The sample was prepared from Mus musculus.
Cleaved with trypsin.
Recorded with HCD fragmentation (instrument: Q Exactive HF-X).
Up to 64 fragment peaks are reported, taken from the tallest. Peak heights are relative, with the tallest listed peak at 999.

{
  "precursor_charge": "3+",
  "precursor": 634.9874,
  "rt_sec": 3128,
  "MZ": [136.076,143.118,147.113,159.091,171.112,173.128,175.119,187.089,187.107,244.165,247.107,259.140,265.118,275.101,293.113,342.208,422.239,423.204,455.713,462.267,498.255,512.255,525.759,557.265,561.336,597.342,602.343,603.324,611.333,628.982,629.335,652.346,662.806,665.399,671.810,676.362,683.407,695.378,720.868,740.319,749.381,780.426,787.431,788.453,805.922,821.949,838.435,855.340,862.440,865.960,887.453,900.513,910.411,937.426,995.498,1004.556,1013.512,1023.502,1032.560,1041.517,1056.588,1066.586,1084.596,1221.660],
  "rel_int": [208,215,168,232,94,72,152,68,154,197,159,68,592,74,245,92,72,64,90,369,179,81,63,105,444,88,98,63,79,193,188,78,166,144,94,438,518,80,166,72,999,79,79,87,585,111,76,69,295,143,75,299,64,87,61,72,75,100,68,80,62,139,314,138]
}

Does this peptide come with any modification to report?
Negative.

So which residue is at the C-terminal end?
Arginine, R.

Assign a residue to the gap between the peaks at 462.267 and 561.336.
The residue mass of valine (V) is 99.068, which matches the gap of 99.069.

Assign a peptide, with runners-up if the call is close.
EYIGHRDGIWDVSVTR
Confidence: confident, 99%

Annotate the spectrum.
136.076: Y immonium
143.118: IG-CO internal
159.091: W immonium
171.112: IG internal
175.119: y(1)
187.107: VS internal
259.140: y(2)-NH3
265.118: a(2)
275.101: b(2)-H2O
293.113: b(2)
455.713: b(8)-H2O^2+
462.267: y(4)
512.255: b(9)-H2O^2+
561.336: y(5)
628.982: p-H2O^3+
652.346: y(11)^2+
662.806: b(11)-H2O^2+
671.810: b(11)^2+
676.362: y(6)
720.868: y(12)^2+
749.381: y(13)^2+
805.922: y(14)^2+
862.440: y(7)
887.453: y(15)^2+
910.411: b(8)-H2O
1013.512: a(9)
1023.502: b(9)-H2O
1041.517: b(9)
Likely interfering peptide: DVTTRITLPSHPALGTPK (3+), giving y(1) 147.113, y(2) 244.165, y(7) 683.407, b(7) 787.431, b(8) 900.513, y(10) 1004.556, b(10) 1084.596, b(11) 1221.660